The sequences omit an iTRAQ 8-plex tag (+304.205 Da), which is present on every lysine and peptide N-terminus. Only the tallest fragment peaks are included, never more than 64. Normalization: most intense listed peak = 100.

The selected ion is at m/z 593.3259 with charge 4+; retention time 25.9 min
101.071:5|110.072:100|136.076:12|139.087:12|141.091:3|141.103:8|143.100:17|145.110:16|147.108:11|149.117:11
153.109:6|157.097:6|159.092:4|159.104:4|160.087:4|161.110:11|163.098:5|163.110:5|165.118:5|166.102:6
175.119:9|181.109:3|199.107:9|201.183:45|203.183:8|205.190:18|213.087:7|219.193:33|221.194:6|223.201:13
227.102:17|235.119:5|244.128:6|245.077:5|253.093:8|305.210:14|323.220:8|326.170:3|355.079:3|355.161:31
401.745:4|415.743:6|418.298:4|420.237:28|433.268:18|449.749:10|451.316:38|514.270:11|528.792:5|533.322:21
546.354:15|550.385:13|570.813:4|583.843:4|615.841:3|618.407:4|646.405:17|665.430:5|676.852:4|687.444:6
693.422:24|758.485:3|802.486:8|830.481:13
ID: DLLHDELPDLM[+15.9949]AHVK (99%)
Modified residues: oxidation on M11
Elemental formula: C91[13C]14H172N26[15N]2O31S
Calculated mass: 2369.2874 Da
Error: -5.5 ppm
Protein match: S100 calcium binding protein, beta (neural) (A0A3Q1GP50)
Protein positions: 37-51
Organism: Acanthochromis polyacanthus
Precursor neutral mass: 2369.274 Da
Annotation: 110.07 (immonium H); 305.21 (tag ion); 326.17 (int(LPD)); 420.24 (b1); 449.75 (b5(2+)); 451.32 (y1); 514.27 (b6(2+)); 533.32 (b2); 550.39 (y2); 570.81 (b7(2+)); 583.84 (y8-CH4SO(2+)); 615.84 (y8(2+)); 618.41 (a3); 646.41 (b3); 676.85 (b9(2+)); 687.44 (y3); 758.49 (y4)

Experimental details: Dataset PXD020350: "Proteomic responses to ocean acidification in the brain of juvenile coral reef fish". Organism: Acanthochromis polyacanthus. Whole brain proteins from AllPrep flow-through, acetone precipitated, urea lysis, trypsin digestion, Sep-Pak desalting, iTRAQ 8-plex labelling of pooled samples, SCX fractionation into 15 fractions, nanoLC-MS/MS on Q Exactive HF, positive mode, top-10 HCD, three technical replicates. Conditions of this sample: material: whole brain; time: juvenile, 5 weeks old; extract: protein, tryptic peptides, SCX fractionated; mixed channels: control and elevated CO2 (short-term, long-term, inter-generational) for sensitive and tolerant parental phenotypes. Cleaved with trypsin. The spectra were recorded on Q Exactive HF.